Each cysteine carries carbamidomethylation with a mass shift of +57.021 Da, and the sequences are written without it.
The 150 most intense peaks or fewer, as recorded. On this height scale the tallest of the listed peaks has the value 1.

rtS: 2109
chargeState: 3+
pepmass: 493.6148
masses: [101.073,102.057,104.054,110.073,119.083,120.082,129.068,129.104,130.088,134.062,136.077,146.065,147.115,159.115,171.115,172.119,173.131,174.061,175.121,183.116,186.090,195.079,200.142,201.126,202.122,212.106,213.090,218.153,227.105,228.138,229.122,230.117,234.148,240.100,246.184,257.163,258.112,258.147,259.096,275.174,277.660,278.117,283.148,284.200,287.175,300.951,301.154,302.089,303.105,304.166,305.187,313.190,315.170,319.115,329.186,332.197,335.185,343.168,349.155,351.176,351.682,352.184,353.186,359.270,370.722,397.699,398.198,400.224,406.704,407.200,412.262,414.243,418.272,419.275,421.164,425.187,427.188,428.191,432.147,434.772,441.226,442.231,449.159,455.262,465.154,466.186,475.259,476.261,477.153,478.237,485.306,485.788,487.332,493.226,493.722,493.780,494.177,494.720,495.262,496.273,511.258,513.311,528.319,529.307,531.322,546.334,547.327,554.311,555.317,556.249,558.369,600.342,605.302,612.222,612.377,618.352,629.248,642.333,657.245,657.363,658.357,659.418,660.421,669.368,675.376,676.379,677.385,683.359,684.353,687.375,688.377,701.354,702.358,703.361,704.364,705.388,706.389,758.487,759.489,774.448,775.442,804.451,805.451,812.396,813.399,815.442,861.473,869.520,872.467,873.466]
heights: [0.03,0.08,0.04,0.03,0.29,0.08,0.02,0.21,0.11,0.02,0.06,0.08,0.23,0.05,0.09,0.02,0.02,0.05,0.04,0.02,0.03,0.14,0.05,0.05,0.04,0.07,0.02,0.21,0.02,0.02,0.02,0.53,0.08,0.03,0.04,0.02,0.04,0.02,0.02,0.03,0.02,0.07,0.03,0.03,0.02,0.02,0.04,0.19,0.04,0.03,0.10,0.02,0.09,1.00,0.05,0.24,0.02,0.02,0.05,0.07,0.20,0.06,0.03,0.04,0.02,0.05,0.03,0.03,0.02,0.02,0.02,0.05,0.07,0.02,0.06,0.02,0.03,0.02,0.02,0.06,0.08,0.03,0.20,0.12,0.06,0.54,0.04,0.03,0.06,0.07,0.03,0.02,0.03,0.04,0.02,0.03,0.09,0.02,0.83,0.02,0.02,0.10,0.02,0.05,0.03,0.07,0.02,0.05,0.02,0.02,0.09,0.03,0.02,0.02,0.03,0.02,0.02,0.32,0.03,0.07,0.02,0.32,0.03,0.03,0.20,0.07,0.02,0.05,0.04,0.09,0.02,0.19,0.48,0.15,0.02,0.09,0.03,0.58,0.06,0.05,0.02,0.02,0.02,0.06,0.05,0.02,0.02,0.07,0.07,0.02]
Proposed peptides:
1. KLSTTSSVEQLASK (0.90)
Modifications: none
Elemental formula: C62H111N17O24
Calculated mass: 1477.7988 Da
From protein: Capsular polysaccharide biosynthesis protein CpsC (CKN69_01915, A0A2R7ZYW1)
Protein positions: 94-107
Taxon: Carnobacterium divergens
Neutral mass: 1477.823 Da
Order not shown by the fragments: K1-T5
Interpreted peaks:
mz,ion
101.073,immonium Q
102.057,immonium E
129.104,y1-H2O
130.088,y1-NH3
147.115,y1
201.126,y4-NH3²⁺
234.148,y2
287.175,y3-H2O
305.187,y3
329.186,y6-H2O²⁺
412.262,b4-H2O
418.272,y4
419.275,y4 iso1
513.311,b5-H2O
528.319,y5-H2O
529.307,y5-NH3
531.322,b5
546.334,y5
600.342,b6-H2O
618.352,b6
657.363,y6-H2O
658.357,y6-NH3
675.376,y6
676.379,y6 iso1
677.385,y6 iso2
687.375,b7-H2O
688.377,b7-H2O iso1
705.388,b7
706.389,b7 iso1
774.448,y7
804.451,b8
805.451,b8 iso1
861.473,y8
Likely interfering peptide: TQVTAQLVK/2 at m/z 494.30, with b2 230.117, y2 246.184, y3 359.270, y4 487.332, y5 558.369, y6 659.418, y7 758.487

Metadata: Sample conditions: material: bacterial cells; medium: meat simulation medium; time: exponential growth phase. Digestion enzyme: trypsin. Tandem mass spectra were obtained on Q Exactive HF-X by means of HCD fragmentation.